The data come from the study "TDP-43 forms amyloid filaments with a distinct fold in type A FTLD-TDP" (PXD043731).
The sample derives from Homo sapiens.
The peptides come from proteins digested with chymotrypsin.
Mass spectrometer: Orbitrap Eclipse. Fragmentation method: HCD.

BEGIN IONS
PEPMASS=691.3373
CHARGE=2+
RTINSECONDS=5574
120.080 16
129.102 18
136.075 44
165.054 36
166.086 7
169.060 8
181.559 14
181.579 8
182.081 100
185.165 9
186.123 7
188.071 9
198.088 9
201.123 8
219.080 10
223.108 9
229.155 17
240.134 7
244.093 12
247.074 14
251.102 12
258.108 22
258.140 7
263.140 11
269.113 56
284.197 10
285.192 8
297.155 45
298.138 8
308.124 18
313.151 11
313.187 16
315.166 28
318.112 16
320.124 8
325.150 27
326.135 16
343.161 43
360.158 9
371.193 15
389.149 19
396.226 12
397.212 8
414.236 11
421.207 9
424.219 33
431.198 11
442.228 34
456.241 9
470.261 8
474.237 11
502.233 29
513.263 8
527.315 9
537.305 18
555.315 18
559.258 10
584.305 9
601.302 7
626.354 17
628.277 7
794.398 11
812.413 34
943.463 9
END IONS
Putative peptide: EGGVVIAADMLGSY
Confidence: confident
Alternative assignments: none found
Chemical formula: C60H96N14O21S
Monoisotopic mass: 1380.6595 Da
Error: +0.4 ppm
Protein: Proteasome subunit beta type-4 (PSMB4, P28070)
Protein positions: 62-75
Organism: Homo sapiens
Stretches of unproven order: E1-G3, A8-D9
Interpreted peaks: {"136.075": "imm(Y)", "169.060": "b(2)-H2O", "182.081": "y(1)", "219.080": "internal-DM-CO", "244.093": "b(3)", "247.074": "internal-DM", "251.102": "y(2)-H2O", "258.108": "internal-AAD", "269.113": "y(2)", "284.197": "internal-VIA", "308.124": "y(3)-H2O", "313.187": "internal-GGVV", "315.166": "a(4)", "318.112": "internal-ADM", "325.150": "b(4)-H2O", "326.135": "y(3)", "343.161": "b(4)", "360.158": "internal-DML", "371.193": "internal-IAAD", "389.149": "internal-AADM", "414.236": "a(5)", "421.207": "y(4)-H2O", "424.219": "b(5)-H2O", "431.198": "internal-ADML", "442.228": "b(5)", "537.305": "b(6)-H2O", "555.315": "b(6)", "626.354": "b(7)", "794.398": "b(9)-H2O", "812.413": "b(9)", "943.463": "b(10)"}